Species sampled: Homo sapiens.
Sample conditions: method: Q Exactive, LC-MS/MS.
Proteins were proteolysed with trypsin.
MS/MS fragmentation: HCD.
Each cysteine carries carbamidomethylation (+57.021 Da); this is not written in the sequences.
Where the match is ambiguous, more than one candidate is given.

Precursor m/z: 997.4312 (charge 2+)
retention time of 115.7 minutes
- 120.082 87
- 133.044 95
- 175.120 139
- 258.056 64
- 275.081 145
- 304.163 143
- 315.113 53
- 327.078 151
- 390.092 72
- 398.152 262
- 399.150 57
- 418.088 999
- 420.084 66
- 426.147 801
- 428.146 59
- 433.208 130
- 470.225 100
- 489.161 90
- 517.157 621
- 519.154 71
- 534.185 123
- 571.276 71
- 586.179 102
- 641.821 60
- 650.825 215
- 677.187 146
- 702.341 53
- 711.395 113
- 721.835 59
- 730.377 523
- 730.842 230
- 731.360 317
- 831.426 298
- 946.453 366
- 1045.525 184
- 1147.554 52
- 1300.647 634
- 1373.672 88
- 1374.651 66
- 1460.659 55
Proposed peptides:
  CNCVCPGTVDTPSLQ[Deamidated]ER, firm, 99%
Modified residues: deamidation on Q15; Molecular formula: C78H128N24O31S3; Monoisotopic mass: 1992.8339 Da; Precursor error: +7.0 ppm; Intensity explained: 68%; Bonds covered: 10 of 16; Protein match: Dehydrogenase/reductase SDR family member 6 (BDH2, Q9BUT1); Residues: 172-188; Observed mass: 1992.848 Da; Order not fixed by the main ion series: C1-N2, C3-V4, P6-T8, P12-L14
Peak labels: 418.088: b3-NH3; 1300.647: y12; 517.157: b4-NH3; 730.377: y6; 946.453: y8; 831.426: y7; 730.842: y13++; 650.825: y12++; 1045.525: y9; 677.187: b5-NH3; 275.081: b2; 304.163: y2; 175.120: y1; 433.208: y3; 534.185: b4; 470.225: int. PGTVD; 133.044: a1; 571.276: int. PGTVDT; 258.056: b2-NH3; 641.821: y12-H2O++; 721.835: y13-H2O++; 315.113: int. CPG